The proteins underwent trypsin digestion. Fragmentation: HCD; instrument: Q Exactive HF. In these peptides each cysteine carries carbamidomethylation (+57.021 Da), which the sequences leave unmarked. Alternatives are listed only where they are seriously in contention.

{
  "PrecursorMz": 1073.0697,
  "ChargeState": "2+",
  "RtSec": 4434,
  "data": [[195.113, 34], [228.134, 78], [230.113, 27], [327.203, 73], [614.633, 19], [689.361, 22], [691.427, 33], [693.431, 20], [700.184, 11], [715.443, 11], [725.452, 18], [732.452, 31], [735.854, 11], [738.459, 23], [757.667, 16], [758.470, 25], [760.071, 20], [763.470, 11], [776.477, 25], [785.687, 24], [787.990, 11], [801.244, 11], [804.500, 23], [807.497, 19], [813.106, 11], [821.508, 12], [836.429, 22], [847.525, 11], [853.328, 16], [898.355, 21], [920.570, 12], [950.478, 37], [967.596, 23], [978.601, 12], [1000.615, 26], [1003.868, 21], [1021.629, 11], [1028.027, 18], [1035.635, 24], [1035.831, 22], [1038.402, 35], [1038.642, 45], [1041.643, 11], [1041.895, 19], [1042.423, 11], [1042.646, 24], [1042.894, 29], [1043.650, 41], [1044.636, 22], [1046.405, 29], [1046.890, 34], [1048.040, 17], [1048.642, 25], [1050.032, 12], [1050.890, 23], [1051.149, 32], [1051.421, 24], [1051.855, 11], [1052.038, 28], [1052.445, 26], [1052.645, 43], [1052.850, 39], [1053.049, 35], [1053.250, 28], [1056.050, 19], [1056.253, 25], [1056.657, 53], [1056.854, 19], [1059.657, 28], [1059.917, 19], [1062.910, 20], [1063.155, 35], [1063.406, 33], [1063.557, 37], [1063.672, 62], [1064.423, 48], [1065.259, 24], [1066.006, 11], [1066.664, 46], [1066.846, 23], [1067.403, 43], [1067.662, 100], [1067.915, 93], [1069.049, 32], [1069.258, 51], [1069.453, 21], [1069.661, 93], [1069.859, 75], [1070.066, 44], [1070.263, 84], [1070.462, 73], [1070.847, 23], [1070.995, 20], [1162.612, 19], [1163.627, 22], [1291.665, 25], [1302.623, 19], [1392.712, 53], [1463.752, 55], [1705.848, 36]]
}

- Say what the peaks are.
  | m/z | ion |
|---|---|
| 228.134 | b2 |
| 327.203 | b3 |
| 689.361 | y5 |
| 836.429 | y6 |
| 950.478 | y7 |
| 1063.557 | y8 |
| 1291.665 | y10 |
| 1392.712 | y11 |
| 1463.752 | y12 |
| 1705.848 | y14 |

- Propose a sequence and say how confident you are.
  1. INVLNQATEVINFWQDLK [very high]

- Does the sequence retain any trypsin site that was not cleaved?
  Zero.

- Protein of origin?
  Probable small ribosomal subunit protein cS23 (slr0923, Q55385), residues 71 to 88.